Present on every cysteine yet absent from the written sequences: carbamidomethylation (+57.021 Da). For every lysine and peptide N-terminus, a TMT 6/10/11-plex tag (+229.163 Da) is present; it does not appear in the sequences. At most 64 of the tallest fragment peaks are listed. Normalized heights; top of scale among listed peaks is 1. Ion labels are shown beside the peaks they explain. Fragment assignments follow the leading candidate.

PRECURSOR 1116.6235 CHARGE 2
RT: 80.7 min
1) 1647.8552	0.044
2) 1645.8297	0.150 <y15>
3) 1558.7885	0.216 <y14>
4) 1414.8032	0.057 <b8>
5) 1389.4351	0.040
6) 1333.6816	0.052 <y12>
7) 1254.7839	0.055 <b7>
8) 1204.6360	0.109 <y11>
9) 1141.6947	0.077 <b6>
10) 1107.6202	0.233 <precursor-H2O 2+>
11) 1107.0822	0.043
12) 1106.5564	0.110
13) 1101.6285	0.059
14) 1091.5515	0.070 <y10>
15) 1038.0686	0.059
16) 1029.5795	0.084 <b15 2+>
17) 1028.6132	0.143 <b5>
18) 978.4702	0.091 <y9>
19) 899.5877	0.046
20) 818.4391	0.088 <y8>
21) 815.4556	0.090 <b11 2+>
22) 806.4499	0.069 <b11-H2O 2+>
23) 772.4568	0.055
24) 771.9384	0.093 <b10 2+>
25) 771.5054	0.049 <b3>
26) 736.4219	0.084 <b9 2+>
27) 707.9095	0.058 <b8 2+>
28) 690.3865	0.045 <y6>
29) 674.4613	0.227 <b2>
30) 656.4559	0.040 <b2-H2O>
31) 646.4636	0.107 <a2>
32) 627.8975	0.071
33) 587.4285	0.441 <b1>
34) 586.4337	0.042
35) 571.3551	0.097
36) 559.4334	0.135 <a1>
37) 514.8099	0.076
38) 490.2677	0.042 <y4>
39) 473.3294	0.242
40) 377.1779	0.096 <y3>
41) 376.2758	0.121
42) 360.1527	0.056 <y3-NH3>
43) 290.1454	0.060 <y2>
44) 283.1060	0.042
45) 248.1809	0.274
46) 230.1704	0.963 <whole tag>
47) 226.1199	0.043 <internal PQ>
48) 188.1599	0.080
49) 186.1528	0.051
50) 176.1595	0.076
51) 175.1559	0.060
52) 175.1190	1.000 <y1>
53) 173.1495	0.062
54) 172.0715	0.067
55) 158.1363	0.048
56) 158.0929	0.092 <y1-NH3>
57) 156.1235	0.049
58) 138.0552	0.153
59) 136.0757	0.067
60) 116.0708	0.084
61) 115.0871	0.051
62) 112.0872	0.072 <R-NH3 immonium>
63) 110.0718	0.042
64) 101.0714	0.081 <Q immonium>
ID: KSPQELLCGASLISDR - 99%
Chemical formula: C90[13C]8H168N24[15N]2O30S
Mass error: -1.1 ppm
Cleavages seen: 15 of 15
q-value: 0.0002
From protein: Prothrombin (F2, P00735)
Precursor neutral mass: 2231.232 Da
Residues whose order the peaks leave open: none

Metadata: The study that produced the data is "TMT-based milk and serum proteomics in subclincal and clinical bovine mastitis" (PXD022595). The sample material stems from Bos taurus. Sample conditions: material: serum. Peptides were produced with trypsin as the protease. The mass spectrometer used for acquisition was Q Exactive.